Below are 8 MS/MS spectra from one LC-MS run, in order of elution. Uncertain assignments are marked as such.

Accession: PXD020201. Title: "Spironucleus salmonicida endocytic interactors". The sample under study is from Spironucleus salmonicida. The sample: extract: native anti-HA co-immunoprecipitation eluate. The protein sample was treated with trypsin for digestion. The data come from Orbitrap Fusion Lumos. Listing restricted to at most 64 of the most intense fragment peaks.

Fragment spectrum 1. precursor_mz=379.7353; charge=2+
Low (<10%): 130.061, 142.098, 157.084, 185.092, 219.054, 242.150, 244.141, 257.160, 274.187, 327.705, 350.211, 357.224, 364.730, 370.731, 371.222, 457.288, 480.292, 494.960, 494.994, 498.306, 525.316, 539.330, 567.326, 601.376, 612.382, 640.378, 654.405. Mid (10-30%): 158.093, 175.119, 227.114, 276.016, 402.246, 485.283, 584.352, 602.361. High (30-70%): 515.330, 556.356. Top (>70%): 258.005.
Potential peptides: unknown

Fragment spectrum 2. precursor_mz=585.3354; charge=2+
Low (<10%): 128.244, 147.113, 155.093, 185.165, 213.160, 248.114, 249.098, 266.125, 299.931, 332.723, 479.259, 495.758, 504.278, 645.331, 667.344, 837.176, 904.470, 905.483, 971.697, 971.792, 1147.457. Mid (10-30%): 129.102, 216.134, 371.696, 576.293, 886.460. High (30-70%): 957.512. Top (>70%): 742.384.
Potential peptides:
1. VISKPPTQGSR, 70%
2. another sequence or form, 30%
Fragment matches:
645.33 y6
742.38 y7
371.70 y7++
957.51 y9
479.26 y9++
213.16 b2
185.17 a2
216.13 int SK

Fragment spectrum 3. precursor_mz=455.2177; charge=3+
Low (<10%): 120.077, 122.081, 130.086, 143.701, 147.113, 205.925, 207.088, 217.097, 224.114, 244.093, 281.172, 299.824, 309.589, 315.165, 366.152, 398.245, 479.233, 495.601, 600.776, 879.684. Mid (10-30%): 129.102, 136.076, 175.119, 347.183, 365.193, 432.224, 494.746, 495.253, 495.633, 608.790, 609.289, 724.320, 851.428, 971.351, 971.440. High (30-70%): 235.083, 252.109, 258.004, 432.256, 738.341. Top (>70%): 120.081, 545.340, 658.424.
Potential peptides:
1. FNNHLNEYNAK, 98%
Monoisotopic mass: 1362.6317 Da | Intensity explained: 34% | Bonds covered: 6 of 10
Fragment matches:
147.11 y1
495.25 y4
738.34 y6
851.43 y7
494.75 y8++
608.79 y10++
129.10 y1-H2O
130.09 y1-NH3
315.17 y3-NH3
365.19 int NHL
366.15 int NNH
479.23 int NNHL
120.08 immonium F
136.08 immonium Y
609.29 y10++ isotope

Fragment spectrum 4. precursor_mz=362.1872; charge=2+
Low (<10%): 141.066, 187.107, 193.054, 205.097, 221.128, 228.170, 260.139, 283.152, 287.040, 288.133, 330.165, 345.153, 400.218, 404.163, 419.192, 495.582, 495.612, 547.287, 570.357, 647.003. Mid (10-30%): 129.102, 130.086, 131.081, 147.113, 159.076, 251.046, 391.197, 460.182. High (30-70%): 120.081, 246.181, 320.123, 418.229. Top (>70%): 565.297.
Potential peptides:
1. GTFGDVK, 65%
2. another sequence or form, 35%
Fragment matches:
147.11 y1
246.18 y2
418.23 y4
565.30 y5
283.15 y5++
159.08 b2
129.10 y1-H2O
130.09 y1-NH3
228.17 y2-H2O
400.22 y4-H2O
547.29 y5-H2O
141.07 b2-H2O
288.13 b3-H2O
345.15 b4-H2O
460.18 b5-H2O
131.08 a2
205.10 int FG
320.12 int FGD
419.19 int FGDV
120.08 immonium F

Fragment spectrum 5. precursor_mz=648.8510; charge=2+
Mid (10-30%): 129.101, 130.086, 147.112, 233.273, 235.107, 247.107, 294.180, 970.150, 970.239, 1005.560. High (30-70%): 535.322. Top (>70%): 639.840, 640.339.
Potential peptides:
1. QYNDKILQFK, 90%
Monoisotopic mass: 1295.6874 Da | Intensity explained: 80% | Bonds covered: 4 of 9
Fragment matches:
147.11 y1
294.18 y2
535.32 y4
1005.56 y8
129.10 y1-H2O
130.09 y1-NH3
639.84 precursor-H2O++
640.34 precursor-NH3++

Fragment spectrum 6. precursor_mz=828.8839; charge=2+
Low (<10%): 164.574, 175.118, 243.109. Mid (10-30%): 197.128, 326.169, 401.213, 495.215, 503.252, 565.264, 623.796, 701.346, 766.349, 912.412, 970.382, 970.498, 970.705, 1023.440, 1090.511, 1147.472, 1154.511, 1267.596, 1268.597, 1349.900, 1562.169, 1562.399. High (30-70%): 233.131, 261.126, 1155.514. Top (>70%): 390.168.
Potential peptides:
1. M[Oxidation]LEINQFAEGM[Oxidation]DVK, 90%
Monoisotopic mass: 1655.7535 Da | Intensity explained: 64% | Bonds covered: 5 of 13
Fragment matches:
565.26 y5
912.41 y8
1154.51 y10
1267.60 y11
261.13 b2
390.17 b3
503.25 b4
701.35 y7-CH4SO
1023.44 y9-NH3
1090.51 y10-CH4SO
197.13 b2-CH4SO
326.17 b3-CH4SO
233.13 a2
243.11 int NQ
1268.60 y11 isotope

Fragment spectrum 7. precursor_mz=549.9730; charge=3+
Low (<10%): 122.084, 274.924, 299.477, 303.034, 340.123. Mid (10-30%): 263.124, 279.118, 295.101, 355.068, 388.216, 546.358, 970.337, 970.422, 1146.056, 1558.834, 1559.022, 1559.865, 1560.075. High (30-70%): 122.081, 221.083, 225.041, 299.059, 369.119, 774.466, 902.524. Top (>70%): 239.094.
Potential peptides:
1. QNNYLLQDITLGKK, 60%
2. another sequence or form, 40%
Fragment matches:
546.36 y5
774.47 y7
902.52 y8
340.12 b3-NH3

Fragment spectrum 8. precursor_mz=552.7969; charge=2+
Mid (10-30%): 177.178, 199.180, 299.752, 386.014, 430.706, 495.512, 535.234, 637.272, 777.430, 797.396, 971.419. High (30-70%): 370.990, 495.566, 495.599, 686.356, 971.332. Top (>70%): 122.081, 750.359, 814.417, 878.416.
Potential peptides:
1. LLQLEM[Oxidation]WR, 85%
2. another sequence or form, 15%
Monoisotopic mass: 1103.5798 Da | Intensity explained: 40% | Bonds covered: 3 of 7
Fragment matches:
637.27 y4
750.36 y5
878.42 y6
814.42 y6-CH4SO
430.71 y6-H2O++
199.18 a2